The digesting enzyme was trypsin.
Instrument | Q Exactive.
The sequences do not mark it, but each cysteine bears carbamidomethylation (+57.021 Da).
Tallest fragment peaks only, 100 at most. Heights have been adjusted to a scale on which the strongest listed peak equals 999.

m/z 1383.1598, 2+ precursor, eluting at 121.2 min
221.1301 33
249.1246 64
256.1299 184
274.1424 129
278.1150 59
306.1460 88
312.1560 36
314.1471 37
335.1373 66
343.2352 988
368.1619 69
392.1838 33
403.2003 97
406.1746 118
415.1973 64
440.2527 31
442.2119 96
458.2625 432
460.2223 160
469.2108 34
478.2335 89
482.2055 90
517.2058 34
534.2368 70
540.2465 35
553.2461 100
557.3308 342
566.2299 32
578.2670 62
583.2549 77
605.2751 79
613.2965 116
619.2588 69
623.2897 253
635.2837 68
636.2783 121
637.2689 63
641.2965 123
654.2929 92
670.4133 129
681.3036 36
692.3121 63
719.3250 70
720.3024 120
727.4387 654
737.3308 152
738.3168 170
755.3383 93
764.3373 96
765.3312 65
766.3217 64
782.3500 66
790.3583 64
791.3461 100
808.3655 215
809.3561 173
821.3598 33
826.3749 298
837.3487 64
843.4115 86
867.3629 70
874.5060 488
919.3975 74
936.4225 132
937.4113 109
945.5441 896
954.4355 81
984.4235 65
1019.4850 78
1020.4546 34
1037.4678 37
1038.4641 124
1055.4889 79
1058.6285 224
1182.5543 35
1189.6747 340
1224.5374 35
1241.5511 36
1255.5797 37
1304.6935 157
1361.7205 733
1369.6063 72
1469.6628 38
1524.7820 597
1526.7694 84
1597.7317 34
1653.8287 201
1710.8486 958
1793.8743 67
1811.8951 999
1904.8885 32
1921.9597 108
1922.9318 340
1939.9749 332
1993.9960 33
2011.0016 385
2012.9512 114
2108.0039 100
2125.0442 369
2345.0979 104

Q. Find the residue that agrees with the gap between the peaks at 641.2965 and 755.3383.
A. Difference 114.0418, in line with asparagine (N) (residue mass 114.0429).

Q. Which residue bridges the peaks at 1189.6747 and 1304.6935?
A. The gap is 115.0188, which matches aspartate (D), residue mass 115.0269.

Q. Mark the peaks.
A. 1811.8951 y_17 | 343.2352 y_3 | 1710.8486 y_16 | 945.5441 y_9 | 1361.7205 y_13 | 727.4387 y_7 | 1524.7820 y_14 | 874.5060 y_8 | 458.2625 y_4 | 2011.0016 y_19 | 2125.0442 y_20 | 557.3308 y_5 | 1189.6747 y_11 | 1922.9318 y_18-NH3 | 826.3749 b_8 | 623.2897 b_6-H2O | 1058.6285 y_10 | 808.3655 b_8-H2O | 1653.8287 y_15 | 256.1299 b_3-H2O | 809.3561 b_8-NH3 | 738.3168 b_7-NH3 | 460.2223 b_5-H2O | 1304.6935 y_12 | 737.3308 b_7-H2O | 936.4225 b_9-H2O | 670.4133 y_6 | 274.1424 b_3 | 1038.4641 b_10-NH3 | 641.2965 b_6 | 406.1746 int. GYNA | 613.2965 a_6 | 937.4113 b_9-NH3 | 1921.9597 y_18-H2O | 2108.0039 y_20-NH3 | 403.2003 b_4-H2O | 755.3383 b_7 | 482.2055 int. FGYN | 478.2335 b_5 | 306.1460 int. TFG | 954.4355 b_9 | 1055.4889 b_10 | 368.1619 int. FGY | 1793.8743 y_17-H2O | 335.1373 int. GYN | 415.1973 int. NAQT | 249.1246 int. TF | 278.1150 int. YN | 1037.4678 b_10-H2O | 314.1471 int. NAQ | 312.1560 int. VDP | 1241.5511 b_12 | 469.2108 int. TFGY | 221.1301 int. TF-CO | 440.2527 y_4-H2O

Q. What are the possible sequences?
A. TATFGYNAQTGEYGDMIAFGIVDPVK
Reliability: very strong